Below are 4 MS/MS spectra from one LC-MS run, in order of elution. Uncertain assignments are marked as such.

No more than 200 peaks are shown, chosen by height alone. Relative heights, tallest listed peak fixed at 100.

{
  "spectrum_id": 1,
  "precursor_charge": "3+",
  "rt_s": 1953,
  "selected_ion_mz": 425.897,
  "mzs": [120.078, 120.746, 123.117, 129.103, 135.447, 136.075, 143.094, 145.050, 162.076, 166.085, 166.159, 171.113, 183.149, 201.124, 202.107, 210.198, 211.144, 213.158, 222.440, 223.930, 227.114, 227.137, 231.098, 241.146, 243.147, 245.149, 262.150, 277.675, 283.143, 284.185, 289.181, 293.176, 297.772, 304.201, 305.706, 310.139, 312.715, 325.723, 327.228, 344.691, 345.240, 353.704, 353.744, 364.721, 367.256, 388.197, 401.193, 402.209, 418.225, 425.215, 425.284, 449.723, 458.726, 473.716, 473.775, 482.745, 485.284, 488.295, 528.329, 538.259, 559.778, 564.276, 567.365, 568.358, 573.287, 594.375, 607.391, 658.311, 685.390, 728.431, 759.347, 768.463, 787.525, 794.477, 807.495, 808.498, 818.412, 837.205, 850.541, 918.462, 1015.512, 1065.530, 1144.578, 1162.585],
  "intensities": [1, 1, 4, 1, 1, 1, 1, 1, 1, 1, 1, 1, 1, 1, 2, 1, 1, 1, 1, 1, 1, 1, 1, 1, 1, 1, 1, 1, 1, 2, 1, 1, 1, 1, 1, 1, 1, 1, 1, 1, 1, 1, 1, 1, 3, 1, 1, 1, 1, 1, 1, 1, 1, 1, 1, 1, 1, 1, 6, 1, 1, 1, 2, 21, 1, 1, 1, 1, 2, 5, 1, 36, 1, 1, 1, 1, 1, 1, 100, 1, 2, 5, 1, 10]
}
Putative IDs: {"IPTEEERRVF": "possible, 60%"}
Marked peaks: 120.078 is F immonium; 166.085 is y1; 183.149 is a2; 211.144 is b2; 289.181 is y4^2+; 344.691 is y5-H2O^2+; 353.704 is y5^2+; 388.197 is y9^3+; 418.225 is y6^2+; 482.745 is y7^2+; 573.287 is y9-NH3^2+; 818.412 is y6-NH3; 1065.530 is y8; 1144.578 is y9-H2O; 1162.585 is y9

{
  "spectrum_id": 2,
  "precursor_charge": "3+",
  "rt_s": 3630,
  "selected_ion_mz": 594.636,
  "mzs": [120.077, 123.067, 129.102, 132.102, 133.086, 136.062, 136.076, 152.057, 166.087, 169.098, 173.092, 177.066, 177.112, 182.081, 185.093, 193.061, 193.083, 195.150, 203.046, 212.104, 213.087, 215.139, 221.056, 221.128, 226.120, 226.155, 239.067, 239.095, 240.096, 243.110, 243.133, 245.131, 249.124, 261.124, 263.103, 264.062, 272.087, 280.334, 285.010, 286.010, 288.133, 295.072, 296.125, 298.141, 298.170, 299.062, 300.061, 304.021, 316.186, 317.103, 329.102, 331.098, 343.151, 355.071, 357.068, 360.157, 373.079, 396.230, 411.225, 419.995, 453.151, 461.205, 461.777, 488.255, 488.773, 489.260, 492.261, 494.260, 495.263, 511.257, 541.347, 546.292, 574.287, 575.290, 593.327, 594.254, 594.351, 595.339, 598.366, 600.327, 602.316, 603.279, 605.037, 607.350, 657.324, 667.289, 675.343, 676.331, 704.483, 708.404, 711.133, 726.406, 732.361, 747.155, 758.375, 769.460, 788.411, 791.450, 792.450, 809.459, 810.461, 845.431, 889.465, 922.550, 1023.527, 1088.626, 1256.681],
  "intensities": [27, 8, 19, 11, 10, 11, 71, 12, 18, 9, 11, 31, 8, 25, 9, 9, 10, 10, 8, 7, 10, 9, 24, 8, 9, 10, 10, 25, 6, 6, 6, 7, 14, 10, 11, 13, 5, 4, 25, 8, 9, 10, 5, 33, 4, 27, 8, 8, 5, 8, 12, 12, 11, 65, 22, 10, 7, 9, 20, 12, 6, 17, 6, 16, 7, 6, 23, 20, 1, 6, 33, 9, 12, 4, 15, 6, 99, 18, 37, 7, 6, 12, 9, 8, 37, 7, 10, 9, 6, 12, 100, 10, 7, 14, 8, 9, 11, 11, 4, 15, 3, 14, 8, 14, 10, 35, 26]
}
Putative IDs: {"HRSTIITLYNGAFDSS": "probable, 90%"}
PTMs: none
Calculated mass: 1780.8744 Da
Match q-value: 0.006
Species: Homo sapiens
Marked peaks: 136.076 is Y immonium; 193.083 is y2; 298.170 is b5^2+; 396.230 is b7-H2O^2+; 461.777 is b8^2+; 600.327 is b10^2+; 791.450 is b7-H2O; 792.450 is b7-H2O 13C; 809.459 is b7; 810.461 is b7 13C; 922.550 is b8; 1256.681 is b11

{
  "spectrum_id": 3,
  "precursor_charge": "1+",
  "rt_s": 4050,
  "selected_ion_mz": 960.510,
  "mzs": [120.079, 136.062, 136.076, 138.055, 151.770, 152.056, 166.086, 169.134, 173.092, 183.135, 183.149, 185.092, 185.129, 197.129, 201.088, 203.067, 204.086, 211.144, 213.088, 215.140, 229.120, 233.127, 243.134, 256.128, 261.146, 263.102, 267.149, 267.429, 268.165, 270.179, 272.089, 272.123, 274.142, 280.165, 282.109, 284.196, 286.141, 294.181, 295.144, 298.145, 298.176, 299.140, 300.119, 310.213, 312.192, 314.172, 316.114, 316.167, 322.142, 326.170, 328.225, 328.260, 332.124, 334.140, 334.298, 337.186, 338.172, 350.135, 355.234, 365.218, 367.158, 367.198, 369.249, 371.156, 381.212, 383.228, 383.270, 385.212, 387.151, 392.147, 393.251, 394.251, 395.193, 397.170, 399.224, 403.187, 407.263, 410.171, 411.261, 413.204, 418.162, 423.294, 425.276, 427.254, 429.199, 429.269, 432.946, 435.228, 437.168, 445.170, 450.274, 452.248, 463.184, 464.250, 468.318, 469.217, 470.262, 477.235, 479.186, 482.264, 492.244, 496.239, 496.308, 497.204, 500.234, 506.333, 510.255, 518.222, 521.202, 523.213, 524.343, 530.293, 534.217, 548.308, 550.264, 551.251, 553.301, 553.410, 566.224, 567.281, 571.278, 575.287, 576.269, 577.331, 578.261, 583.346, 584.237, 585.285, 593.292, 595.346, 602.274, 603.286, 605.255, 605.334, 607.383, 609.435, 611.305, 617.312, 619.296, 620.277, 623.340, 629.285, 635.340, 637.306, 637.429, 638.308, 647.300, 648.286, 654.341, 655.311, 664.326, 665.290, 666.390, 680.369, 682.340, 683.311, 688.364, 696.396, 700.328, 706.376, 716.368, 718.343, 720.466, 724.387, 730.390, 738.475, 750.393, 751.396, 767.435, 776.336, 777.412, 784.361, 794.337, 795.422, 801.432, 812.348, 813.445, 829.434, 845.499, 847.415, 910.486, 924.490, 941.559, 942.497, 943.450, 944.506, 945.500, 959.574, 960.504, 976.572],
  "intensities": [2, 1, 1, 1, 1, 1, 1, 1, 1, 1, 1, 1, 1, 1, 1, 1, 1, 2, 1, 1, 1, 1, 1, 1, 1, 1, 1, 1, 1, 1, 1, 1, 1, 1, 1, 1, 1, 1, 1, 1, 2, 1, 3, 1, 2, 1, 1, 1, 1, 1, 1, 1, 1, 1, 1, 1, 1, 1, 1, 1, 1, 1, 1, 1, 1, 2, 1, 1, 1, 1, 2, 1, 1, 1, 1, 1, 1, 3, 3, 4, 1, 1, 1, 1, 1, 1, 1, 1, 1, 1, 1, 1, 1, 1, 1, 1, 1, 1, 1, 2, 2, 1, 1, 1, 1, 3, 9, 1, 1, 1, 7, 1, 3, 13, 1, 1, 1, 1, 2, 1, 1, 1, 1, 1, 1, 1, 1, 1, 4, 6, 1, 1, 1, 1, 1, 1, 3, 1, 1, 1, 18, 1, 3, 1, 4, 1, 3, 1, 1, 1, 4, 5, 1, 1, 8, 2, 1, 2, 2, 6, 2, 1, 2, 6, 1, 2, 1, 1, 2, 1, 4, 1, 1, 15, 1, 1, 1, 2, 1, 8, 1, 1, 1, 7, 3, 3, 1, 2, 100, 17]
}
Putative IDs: {"IPDSPITAF": "confident, 99%"}
PTMs: none
Calculated mass: 959.4964 Da
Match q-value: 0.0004
Species: Homo sapiens
Marked peaks: 120.079 is F immonium; 166.086 is y1; 173.092 is int TA; 183.149 is a2; 185.092 is int SP; 197.129 is int IT-H2O; 203.067 is int DS; 211.144 is b2; 213.088 is int PD; 215.140 is int IT; 282.109 is int PDS-H2O; 294.181 is int PIT-H2O; 298.176 is a3; 300.119 is int PDS; 312.192 is int PIT; 326.170 is b3; 338.172 is y3; 383.228 is int PITA; 395.193 is b4-H2O; 397.170 is int PDSP; 399.224 is int SPIT; 413.204 is b4; 482.264 is a5; 492.244 is b5-H2O; 510.255 is b5; 530.293 is y5-H2O; 548.308 is y5; 595.346 is a6; 605.334 is b6-H2O; 611.305 is int PDSPIT; 623.340 is b6; 635.340 is y6; 696.396 is a7; 706.376 is b7-H2O; 724.387 is b7; 767.435 is a8; 777.412 is b8-H2O; 795.422 is b8; 847.415 is y8; 942.497 is prec-H2O; 960.504 is prec

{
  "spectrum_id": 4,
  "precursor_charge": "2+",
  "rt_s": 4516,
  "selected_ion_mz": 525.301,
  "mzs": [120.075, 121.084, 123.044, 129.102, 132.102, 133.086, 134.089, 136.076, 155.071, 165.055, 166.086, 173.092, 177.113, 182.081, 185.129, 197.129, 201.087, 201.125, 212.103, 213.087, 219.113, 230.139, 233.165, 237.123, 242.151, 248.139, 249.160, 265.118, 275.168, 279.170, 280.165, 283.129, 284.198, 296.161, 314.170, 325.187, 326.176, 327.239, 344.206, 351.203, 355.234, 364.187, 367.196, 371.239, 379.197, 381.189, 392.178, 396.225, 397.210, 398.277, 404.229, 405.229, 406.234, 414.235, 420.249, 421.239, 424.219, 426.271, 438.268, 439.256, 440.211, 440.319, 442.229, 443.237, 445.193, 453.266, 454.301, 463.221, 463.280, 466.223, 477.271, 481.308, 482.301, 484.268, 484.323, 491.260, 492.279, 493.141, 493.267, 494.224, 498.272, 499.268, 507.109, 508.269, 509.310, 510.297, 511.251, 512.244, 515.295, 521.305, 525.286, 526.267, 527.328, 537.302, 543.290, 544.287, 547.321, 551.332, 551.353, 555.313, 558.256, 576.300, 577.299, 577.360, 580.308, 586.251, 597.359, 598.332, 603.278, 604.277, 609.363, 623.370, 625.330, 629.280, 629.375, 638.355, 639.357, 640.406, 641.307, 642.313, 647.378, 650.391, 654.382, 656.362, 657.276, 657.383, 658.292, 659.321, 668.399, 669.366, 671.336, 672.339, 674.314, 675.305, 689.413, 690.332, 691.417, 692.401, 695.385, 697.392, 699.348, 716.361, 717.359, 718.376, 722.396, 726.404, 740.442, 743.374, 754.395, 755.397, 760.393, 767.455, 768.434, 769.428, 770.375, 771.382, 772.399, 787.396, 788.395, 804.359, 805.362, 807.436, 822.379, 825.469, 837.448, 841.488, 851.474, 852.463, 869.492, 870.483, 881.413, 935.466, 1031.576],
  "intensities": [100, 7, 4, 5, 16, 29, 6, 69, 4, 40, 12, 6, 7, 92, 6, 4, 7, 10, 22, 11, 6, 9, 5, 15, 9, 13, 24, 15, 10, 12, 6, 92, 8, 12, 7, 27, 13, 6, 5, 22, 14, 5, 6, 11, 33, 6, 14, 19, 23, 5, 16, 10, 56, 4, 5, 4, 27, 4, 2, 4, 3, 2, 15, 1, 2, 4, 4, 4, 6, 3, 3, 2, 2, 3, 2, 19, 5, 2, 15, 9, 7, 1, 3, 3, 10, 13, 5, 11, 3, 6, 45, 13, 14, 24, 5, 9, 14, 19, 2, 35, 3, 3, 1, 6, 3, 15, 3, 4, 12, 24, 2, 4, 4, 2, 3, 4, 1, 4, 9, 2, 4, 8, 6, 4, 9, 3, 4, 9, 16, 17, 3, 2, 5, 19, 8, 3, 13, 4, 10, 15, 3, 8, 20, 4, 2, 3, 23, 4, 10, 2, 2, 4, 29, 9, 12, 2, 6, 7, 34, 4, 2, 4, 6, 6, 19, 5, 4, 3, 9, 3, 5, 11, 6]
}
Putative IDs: {"EALAGLLVTY": "confident, 99%"}
PTMs: none
Calculated mass: 1048.5805 Da
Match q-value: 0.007
Species: Homo sapiens
Marked peaks: 136.076 is Y immonium; 173.092 is a2; 182.081 is y1; 201.087 is b2; 242.151 is int LAG; 265.118 is y2-H2O; 283.129 is y2; 284.198 is int GLL; 296.161 is b3-H2O; 314.170 is b3; 355.234 is int LAGL; 364.187 is y3-H2O; 367.196 is b4-H2O; 414.235 is a5; 424.219 is b5-H2O; 442.229 is b5; 477.271 is y4-H2O; 537.302 is b6-H2O; 555.313 is b6; 640.406 is a7; 647.378 is y6-H2O; 650.391 is b7-H2O; 668.399 is b7
Probable second peptide in the scan: NVIRDAVTY, 2+, precursor 525.78. Ions: 598.332 is b5; 669.366 is b6; 768.434 is b7; 837.448 is y7

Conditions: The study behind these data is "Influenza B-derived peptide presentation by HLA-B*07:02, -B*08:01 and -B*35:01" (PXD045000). The sample analysed here came from Homo sapiens. Digestion: none; peptides measured without protease treatment. The instrument in this experiment was Q Exactive.